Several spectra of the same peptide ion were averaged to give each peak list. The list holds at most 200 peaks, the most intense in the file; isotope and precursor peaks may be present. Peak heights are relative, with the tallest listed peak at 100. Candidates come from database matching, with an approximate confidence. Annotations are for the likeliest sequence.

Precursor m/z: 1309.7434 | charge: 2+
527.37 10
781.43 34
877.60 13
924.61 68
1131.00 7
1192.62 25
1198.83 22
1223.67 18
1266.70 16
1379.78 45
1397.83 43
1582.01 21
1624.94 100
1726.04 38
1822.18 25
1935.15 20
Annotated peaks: y11 = 1582.01, b5 = 924.61, b8 +LQT = 1266.70, b9 +M = 1397.83, b11 +NI = 1624.94, y5-H2O = 877.60, b9-H2O = 1379.78, b14-NH3 = 1935.15, a2 = 527.37
Shortlist:
1) (itraq8)-HILQQLQTMNIVDLDTK(itraq8) (prob. 0.90)
PTMs: an iTRAQ 8-plex tag on the N-terminus and an iTRAQ 8-plex tag on K17 | Elemental formula: C101[13C]14H196N30[15N]2O34S | Calculated mass: 2617.4723 Da | Matched intensity: 67% | Cleavages seen: 5 of 16

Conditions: The sample originates from Arabidopsis thaliana. Fragmentation method: CID. MS2 resolution: low (0.5 m/z tolerance).